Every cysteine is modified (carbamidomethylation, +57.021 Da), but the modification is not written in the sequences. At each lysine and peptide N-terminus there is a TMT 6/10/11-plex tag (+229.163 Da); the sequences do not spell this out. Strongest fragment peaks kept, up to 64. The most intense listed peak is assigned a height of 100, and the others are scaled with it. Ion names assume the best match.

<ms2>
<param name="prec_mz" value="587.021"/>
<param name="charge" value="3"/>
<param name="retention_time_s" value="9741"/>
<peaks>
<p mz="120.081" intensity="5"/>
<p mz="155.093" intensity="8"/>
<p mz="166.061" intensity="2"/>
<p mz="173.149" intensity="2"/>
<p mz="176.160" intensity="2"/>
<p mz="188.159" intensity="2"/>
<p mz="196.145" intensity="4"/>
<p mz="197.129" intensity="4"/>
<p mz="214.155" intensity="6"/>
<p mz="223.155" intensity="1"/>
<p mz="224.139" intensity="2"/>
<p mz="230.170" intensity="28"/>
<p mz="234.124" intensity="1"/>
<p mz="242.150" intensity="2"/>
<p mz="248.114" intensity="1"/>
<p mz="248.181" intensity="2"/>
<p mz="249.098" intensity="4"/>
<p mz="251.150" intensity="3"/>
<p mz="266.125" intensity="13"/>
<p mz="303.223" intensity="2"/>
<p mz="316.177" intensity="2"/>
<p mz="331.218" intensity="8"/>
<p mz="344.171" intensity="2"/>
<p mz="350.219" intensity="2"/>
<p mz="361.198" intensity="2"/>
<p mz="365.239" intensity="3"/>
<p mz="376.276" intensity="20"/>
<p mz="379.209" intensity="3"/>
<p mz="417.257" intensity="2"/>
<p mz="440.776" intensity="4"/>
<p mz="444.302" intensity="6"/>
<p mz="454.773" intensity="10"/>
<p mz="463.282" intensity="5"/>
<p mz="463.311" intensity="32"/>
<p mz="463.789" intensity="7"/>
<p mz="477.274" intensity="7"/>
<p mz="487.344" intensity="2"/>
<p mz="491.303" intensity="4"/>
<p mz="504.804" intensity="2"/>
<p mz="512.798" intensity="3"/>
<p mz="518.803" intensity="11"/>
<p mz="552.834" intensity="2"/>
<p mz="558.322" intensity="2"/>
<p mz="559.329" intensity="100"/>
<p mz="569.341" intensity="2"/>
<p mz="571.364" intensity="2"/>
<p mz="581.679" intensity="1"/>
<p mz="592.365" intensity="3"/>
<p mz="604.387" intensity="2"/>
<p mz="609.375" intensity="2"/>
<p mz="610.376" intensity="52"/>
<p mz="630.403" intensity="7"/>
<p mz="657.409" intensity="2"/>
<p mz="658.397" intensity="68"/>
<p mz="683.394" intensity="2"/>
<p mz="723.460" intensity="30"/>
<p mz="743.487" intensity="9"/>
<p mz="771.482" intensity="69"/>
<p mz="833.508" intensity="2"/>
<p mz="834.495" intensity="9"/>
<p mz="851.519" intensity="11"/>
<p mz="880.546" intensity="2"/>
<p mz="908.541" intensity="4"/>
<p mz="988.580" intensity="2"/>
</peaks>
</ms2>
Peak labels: immonium F = 120.081; int QI-CO = 214.155; y2-H2O^2 = 223.155; intact tag = 230.170; int QI = 242.150; int LH = 251.150; int HQ = 266.125; a1 = 303.223; b1 = 331.218; int VLH = 350.219; y1 = 376.276; int LHQ = 379.209; y5-H2O^2 = 417.257; b2 = 444.302; b6^2 = 454.773; y2 = 463.311; b7^2 = 518.803; b3 = 559.329; y3-H2O = 592.365; y3 = 610.376; a4 = 630.403; b4 = 658.397; b10-H2O^2 = 683.394; y4 = 723.460; a5 = 743.487; b5 = 771.482; y5-H2O = 833.508; y5-NH3 = 834.495; y5 = 851.519; a6 = 880.546; b6 = 908.541; y6 = 988.580
Call: TLDVLHQIFSK (prob. 0.99)
Mods: only the fixed ones
Elemental formula: C76[13C]8H137N17[15N]2O21
Calculated monoisotopic mass: 1758.0446 Da
Intensity explained: 85%
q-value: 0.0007
Cleavage: one end was not made by the enzyme
Order not shown by the fragments: none

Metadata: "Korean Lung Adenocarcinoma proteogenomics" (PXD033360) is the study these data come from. Organism(s): Homo sapiens. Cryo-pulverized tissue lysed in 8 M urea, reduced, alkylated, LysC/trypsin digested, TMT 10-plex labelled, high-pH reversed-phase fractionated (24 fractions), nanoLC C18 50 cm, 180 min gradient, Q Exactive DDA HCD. Peptides were generated by digestion with trypsin. Instrument = Q Exactive; fragmentation = HCD.